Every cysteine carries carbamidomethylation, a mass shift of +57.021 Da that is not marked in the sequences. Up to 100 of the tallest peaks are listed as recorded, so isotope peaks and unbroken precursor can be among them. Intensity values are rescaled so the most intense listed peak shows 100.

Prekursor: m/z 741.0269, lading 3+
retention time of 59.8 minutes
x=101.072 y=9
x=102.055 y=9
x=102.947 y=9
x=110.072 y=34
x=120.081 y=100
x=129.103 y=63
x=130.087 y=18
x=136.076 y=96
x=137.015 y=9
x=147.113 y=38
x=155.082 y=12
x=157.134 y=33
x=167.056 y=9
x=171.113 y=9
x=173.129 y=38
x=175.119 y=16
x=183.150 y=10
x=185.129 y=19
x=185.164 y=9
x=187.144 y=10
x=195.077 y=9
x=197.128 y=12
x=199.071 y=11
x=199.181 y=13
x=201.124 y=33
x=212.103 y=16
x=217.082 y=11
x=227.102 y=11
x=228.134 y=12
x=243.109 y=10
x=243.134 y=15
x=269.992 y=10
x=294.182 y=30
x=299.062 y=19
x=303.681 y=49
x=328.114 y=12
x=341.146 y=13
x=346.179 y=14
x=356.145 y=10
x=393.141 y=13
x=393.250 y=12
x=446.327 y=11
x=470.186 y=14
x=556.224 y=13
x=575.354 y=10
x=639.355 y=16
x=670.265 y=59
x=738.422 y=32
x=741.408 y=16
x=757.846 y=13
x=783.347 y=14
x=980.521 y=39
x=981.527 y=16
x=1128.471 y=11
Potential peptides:
  NPEEAELEDTLNQVM[Oxidation]VVFK (99%)
Molecular formula: C96H153N23O35S
Calculated mass: 2220.0620 Da
Precursor error: -1.4 ppm
Order not shown by the fragments: N1-P2, A5-E6, E8-T10, N12-Q13, M15-V16
Ions assigned:
immonium Q	101.072
immonium E	102.055
immonium F	120.081
y1-H2O+	129.103
y1-NH3+	130.087
y1+	147.113
b2-NH3+	195.077
y3++	197.128
b2+	212.103
y2+	294.182
b3+	341.146
int. VM[Oxidation]V	346.179
int. PEE	356.145
y3+	393.250
b4+	470.186
int. PEEAE	556.224
y5-CH4SO+	575.354
y5+	639.355
b6+	670.265
y6+	738.422
b7+	783.347
y8+	980.521
y8+ isotope	981.527
b10+	1128.471

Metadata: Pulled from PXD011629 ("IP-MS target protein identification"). Recorded for this sample: material: SDS-PAGE gel band of immunoprecipitate; treatment: immunoprecipitation with monoclonal antibody; extract: antibody pull-down, in-gel digest. Enzymatic digestion was performed using trypsin. Fragmentation method: HCD.